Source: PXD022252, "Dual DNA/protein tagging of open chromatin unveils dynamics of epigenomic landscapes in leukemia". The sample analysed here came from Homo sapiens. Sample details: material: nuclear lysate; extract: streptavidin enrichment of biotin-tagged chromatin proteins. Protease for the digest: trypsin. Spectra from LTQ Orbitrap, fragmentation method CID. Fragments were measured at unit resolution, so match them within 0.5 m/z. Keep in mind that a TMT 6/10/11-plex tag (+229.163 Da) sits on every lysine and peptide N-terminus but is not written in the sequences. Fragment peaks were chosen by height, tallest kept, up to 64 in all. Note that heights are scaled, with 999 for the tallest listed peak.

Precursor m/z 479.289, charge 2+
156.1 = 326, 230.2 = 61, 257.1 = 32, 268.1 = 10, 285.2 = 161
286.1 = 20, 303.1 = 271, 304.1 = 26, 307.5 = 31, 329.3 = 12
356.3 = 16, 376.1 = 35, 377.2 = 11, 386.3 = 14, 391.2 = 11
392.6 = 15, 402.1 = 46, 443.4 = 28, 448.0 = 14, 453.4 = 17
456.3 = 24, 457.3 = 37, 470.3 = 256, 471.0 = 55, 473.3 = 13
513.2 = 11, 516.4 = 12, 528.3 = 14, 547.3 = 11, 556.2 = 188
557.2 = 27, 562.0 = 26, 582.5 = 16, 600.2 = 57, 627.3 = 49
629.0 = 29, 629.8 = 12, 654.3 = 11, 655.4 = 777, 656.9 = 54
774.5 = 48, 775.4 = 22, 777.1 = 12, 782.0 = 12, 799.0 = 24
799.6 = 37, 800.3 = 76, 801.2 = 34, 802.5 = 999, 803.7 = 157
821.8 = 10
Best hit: VGGLVFH - secure, 99%
Calculated monoisotopic mass: 956.5646 Da
Taxon: Homo sapiens
Neutral mass: 956.563 Da
Residues whose order the peaks leave open: V1-G3
Ions assigned:
802.5 b6+
655.4 b5+
156.1 y1+
303.1 y2+
470.3 prec-H2O++
556.2 b4+
285.2 y2-H2O+
774.5 a6+
402.1 y3+
443.4 b3+
557.2 b4+ M+1